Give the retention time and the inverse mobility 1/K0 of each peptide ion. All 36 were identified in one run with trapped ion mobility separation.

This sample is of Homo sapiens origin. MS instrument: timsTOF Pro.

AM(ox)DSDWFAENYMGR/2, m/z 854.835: 65.4 min, 1/K0 1.052
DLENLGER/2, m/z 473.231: 34.6 min, 1/K0 0.809
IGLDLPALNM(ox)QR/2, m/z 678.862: 68.8 min, 1/K0 0.948
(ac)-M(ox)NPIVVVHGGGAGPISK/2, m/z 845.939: 54.7 min, 1/K0 1.089
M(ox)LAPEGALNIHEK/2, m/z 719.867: 40.0 min, 1/K0 1.042
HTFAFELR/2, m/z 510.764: 45.5 min, 1/K0 0.871
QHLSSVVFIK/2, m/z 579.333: 42.7 min, 1/K0 0.915
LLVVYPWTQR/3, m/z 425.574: 59.2 min, 1/K0 0.768
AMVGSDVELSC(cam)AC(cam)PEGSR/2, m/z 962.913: 48.3 min, 1/K0 1.110
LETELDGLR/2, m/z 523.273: 46.4 min, 1/K0 0.845
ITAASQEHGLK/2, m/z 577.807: 17.2 min, 1/K0 0.907
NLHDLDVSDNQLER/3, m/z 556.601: 43.6 min, 1/K0 0.823
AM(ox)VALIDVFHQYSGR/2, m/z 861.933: 71.5 min, 1/K0 1.110
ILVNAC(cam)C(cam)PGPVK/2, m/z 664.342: 42.2 min, 1/K0 0.947
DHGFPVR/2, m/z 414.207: 22.8 min, 1/K0 0.773
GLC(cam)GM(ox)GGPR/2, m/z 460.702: 15.9 min, 1/K0 0.792
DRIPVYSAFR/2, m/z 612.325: 48.4 min, 1/K0 0.910
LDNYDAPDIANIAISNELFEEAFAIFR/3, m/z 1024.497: 114.4 min, 1/K0 1.071
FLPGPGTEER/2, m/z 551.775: 35.2 min, 1/K0 0.872
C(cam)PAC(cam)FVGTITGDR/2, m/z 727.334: 52.2 min, 1/K0 0.985
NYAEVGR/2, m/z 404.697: 18.0 min, 1/K0 0.765
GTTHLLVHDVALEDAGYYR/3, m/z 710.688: 54.7 min, 1/K0 0.908
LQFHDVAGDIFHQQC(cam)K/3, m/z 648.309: 56.6 min, 1/K0 0.951
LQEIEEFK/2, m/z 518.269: 42.2 min, 1/K0 0.857
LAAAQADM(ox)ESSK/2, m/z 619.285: 17.1 min, 1/K0 0.882
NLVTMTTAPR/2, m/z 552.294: 40.2 min, 1/K0 0.867
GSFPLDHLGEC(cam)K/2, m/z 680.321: 46.4 min, 1/K0 0.982
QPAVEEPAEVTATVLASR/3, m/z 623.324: 67.9 min, 1/K0 0.915
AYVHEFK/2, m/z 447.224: 20.1 min, 1/K0 0.813
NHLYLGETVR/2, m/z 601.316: 42.8 min, 1/K0 0.936
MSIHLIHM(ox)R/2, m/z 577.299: 29.0 min, 1/K0 0.920
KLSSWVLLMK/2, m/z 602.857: 62.8 min, 1/K0 0.932
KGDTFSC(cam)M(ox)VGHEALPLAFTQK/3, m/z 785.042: 58.4 min, 1/K0 0.960
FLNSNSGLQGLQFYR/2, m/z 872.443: 71.7 min, 1/K0 1.072
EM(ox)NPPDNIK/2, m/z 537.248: 21.1 min, 1/K0 0.846
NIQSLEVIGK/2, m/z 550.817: 49.2 min, 1/K0 0.876